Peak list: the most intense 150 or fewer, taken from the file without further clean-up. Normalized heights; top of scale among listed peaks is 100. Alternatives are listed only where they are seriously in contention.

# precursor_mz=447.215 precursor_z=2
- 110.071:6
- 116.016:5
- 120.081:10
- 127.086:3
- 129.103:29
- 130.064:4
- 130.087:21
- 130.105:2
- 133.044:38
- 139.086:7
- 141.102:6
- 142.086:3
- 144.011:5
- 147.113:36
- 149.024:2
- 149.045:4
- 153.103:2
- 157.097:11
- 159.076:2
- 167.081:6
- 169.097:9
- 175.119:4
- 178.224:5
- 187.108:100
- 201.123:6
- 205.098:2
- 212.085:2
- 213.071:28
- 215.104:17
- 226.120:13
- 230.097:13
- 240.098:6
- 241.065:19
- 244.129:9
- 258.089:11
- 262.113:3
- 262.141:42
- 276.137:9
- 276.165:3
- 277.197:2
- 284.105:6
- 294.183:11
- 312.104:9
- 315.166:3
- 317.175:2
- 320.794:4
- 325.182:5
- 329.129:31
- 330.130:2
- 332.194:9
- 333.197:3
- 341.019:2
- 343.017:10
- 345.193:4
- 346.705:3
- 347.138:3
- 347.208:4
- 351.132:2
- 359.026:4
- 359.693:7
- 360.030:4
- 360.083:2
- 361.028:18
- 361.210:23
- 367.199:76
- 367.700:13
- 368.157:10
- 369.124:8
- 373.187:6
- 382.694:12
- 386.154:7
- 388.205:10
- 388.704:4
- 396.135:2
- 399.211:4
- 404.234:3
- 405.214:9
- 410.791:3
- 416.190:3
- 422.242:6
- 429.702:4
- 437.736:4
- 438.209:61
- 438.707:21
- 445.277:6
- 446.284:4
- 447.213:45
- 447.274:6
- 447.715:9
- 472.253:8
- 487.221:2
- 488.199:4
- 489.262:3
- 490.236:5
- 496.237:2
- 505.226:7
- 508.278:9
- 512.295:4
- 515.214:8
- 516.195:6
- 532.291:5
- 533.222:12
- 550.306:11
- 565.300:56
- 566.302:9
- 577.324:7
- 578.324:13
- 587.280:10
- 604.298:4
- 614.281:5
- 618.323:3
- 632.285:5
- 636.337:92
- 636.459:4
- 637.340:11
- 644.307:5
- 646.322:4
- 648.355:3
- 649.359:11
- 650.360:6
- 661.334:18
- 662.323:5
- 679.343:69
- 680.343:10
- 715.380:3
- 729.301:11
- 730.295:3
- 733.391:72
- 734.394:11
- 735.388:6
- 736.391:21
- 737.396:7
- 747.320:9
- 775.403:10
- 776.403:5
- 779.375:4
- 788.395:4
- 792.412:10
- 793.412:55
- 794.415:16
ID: C(cam)PAGFVDK
P(correct): 99%
Theoretical neutral mass: 892.4113 Da
Explained intensity: 58%
Cleavages seen: 7 of 7
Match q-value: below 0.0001
Taxon: Mus musculus
Precursor neutral mass: 892.415 Da
Order taken from the database: none
Peak assignments: 120.081 is immonium F, 129.103 is y1-18, 130.087 is y1-17, 130.105 is y1-18+i, 133.044 is a1, 141.102 is int(PA-28), 147.113 is y1, 169.097 is int(PA), 187.108 is int(VD-28), 205.098 is int(GF), 215.104 is int(VD), 226.120 is int(PAG), 230.097 is a2, 244.129 is y2-18, 258.089 is b2, 262.141 is y2, 276.137 is int(AGF), 329.129 is b3, 330.130 is b3+i, 361.210 is y3, 367.199 is y7^2, 367.700 is y7^2+i, 373.187 is int(PAGF), 386.154 is b4, 438.209 is precursor-18^2, 438.707 is precursor-18^2+i, 447.213 is precursor^2, 447.715 is precursor^2+i, 505.226 is a5, 508.278 is y4, 515.214 is b5-18, 533.222 is b5, 565.300 is y5, 566.302 is y5+i, 604.298 is a6, 614.281 is b6-18, 618.323 is y6-18, 632.285 is b6, 636.337 is y6, 637.340 is y6+i, 715.380 is y7-18, 729.301 is b7-18, 733.391 is y7, 747.320 is b7
Apparently also in the isolation window: VGSAMINAK, 2+, precursor 445.74. Ions: 157.097 is b2, 315.166 is b4, 332.194 is y3, 445.277 is y4, 734.394 is y7

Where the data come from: Organism(s): Mus musculus. Recorded for this sample: strain: MIN6; material: small extracellular vesicles from beta cells. The peptides come from proteins digested with trypsin. Recorded with HCD fragmentation (instrument: Orbitrap Fusion Lumos).